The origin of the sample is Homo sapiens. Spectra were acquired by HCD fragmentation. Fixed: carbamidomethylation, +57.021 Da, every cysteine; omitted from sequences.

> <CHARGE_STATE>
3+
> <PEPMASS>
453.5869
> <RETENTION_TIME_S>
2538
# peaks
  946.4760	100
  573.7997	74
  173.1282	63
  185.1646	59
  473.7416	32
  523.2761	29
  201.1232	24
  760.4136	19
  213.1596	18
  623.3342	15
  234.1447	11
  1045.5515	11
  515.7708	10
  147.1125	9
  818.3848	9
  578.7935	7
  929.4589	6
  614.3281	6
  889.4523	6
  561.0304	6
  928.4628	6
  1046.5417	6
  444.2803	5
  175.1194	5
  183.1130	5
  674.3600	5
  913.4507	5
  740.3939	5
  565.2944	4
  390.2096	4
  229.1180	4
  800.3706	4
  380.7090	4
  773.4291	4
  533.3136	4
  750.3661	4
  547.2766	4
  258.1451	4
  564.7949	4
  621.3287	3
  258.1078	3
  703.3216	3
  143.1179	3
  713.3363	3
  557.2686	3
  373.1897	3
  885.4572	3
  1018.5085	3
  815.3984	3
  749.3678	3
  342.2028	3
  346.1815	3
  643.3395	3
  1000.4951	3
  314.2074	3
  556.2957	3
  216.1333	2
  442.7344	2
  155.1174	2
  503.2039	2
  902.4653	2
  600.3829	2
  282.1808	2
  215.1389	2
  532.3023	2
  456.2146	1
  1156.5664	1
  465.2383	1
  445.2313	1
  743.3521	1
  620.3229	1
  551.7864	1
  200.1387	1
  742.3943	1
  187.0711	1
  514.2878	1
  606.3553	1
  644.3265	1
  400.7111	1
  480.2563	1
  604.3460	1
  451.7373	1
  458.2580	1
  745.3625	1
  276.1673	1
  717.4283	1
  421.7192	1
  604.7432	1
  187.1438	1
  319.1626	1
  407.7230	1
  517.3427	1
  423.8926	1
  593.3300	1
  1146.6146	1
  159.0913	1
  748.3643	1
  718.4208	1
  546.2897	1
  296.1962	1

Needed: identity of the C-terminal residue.
It is lysine (K).

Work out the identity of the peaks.
946.4760 y8, 573.7997 y10++, 173.1282 internal-VT-CO, 185.1646 a2, 473.7416 y8++, 523.2761 y9++, 201.1232 internal-VT, 760.4136 y6, 213.1596 b2, 623.3342 y11++, 234.1447 y2, 1045.5515 y9, 147.1125 y1, 929.4589 y8-NH3, 614.3281 y11-H2O++, 889.4523 y7, 928.4628 y8-H2O, 444.2803 y4, 183.1130 internal-VT-H2O, 565.2944 y10-H2O++ M+1, 380.7090 y6++, 258.1451 internal-TVG, 564.7949 y10-H2O++, 314.2074 b3, 216.1333 y2-H2O, 503.2039 internal-GECR, 600.3829 y5, 445.2313 y7++, 187.0711 internal-GE, 296.1962 b3-H2O

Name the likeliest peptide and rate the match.
1. IVTVGECRPLSK | firm

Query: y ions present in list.
y1, y2, y4, y5, y6, y7, y8, y9, y10 and y11.

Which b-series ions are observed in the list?
b2 and b3.

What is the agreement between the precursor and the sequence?
The theoretical value, m/z 453.5869, yields a relative error of +0.1 ppm.